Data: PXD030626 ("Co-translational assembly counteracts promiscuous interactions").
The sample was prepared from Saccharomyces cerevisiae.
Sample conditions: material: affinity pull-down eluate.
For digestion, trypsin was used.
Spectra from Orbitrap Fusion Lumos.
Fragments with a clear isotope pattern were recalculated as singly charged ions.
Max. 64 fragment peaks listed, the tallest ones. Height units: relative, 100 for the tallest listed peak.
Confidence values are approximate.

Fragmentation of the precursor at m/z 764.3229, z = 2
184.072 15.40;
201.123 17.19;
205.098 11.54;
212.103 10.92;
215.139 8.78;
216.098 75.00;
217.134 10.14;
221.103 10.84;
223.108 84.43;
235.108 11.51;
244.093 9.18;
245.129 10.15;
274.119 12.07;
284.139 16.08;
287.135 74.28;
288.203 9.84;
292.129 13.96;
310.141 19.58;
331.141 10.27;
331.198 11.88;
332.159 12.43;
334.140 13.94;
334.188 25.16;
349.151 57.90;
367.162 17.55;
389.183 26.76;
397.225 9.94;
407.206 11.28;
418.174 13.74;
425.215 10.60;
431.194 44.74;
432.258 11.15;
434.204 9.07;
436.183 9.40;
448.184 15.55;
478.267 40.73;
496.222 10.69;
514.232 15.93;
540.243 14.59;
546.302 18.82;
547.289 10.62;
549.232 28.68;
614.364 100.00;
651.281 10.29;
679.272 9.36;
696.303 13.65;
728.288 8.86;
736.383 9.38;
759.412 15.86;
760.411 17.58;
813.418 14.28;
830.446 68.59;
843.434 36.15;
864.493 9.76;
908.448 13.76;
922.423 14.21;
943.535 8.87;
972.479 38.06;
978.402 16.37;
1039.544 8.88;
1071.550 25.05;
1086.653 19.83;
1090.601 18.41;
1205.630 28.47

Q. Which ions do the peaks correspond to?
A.
223.11: y2 +GF
310.14: y3 +S
367.16: y4 +G
514.23: y5 +F
216.10: b2 +TN
287.14: b3 +A
434.20: b4 +F
549.23: b5 +D
696.30: b6 +F
205.10: y2-H2O
292.13: y3-H2O
349.15: y4-H2O
496.22: y5-H2O
679.27: b6-NH3
334.14: internal AFD
448.18: internal NAFD

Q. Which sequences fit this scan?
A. TNAFDFGSSSFGSGF (99%)

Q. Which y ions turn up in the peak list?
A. y2, y3, y4 and y5.

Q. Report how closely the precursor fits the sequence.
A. Error in ppm: -0.1 (calculated m/z 764.3230).

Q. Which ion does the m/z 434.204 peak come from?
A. m/z 434.204 = b4; the first 4 residues (TNAF), charge 1+.